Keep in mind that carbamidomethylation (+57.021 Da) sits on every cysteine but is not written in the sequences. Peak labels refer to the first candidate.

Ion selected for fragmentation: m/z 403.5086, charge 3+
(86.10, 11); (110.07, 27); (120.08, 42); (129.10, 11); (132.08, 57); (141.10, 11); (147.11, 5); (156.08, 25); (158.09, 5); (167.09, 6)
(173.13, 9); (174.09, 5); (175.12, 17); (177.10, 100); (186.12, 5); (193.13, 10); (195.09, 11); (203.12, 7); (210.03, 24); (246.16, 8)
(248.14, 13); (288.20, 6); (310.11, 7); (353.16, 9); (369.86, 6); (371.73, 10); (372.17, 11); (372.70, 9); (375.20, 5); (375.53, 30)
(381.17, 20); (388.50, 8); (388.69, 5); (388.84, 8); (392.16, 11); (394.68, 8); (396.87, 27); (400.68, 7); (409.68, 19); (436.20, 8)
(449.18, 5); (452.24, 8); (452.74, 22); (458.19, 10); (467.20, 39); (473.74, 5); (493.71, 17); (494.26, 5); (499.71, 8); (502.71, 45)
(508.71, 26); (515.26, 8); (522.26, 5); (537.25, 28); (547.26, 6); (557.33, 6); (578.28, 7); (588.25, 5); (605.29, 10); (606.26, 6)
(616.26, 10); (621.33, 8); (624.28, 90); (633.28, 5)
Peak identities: none
Suggested sequence: unidentified
Neutral mass: 1207.504 Da

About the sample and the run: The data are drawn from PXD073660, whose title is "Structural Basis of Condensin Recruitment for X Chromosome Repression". The sample was prepared from Caenorhabditis elegans. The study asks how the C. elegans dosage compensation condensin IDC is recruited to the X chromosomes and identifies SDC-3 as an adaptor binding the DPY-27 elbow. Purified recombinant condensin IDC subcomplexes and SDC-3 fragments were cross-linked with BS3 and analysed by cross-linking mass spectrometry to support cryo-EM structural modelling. enzyme=trypsin. Acquisition was done on Orbitrap Ascend.